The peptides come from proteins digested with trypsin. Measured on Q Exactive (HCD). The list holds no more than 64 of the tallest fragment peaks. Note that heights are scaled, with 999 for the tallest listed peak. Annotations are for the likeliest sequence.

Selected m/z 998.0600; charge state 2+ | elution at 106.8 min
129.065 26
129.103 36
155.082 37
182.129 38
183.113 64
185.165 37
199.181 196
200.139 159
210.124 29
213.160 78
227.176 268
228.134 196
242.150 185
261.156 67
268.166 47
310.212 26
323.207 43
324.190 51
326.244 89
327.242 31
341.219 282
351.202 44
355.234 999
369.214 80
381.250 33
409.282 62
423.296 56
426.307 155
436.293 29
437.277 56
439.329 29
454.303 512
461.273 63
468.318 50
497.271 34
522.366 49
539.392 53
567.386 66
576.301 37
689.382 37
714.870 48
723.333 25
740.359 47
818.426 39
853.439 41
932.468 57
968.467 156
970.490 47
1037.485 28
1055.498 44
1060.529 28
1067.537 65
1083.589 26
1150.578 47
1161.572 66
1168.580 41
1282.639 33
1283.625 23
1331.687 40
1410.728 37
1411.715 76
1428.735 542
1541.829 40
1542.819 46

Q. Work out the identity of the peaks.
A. 355.23 b3 | 1428.74 y13 | 454.30 b4 | 341.22 internal-LQV | 227.18 b2 | 199.18 a2 | 228.13 internal-QV | 242.15 internal-LQ | 200.14 internal-QV-CO | 426.31 a4 | 369.21 internal-PGLT | 213.16 internal-VI | 1411.72 y13-NH3 | 261.16 y2 | 1161.57 y10 | 567.39 b5 | 461.27 y4 | 932.47 y8 | 437.28 b4-NH3 | 539.39 a5 | 714.87 y13²⁺ | 268.17 internal-IPG | 1542.82 y14 isotope | 1331.69 y12 | 1541.83 y14 | 818.43 y7 | 155.08 internal-PG | 185.17 internal-VI-CO | 1410.73 y13-H2O | 576.30 y5 | 689.38 y6 | 129.10 y1-H2O | 497.27 internal-PGLTQ | 381.25 internal-IPGL | 327.24 a3 | 436.29 b4-H2O | 1060.53 y9 | 310.21 internal-VIP

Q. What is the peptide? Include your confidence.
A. LLQVIPGLTQNELDSINK
Confidence: high

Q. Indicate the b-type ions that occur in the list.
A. b2, b3, b4 and b5.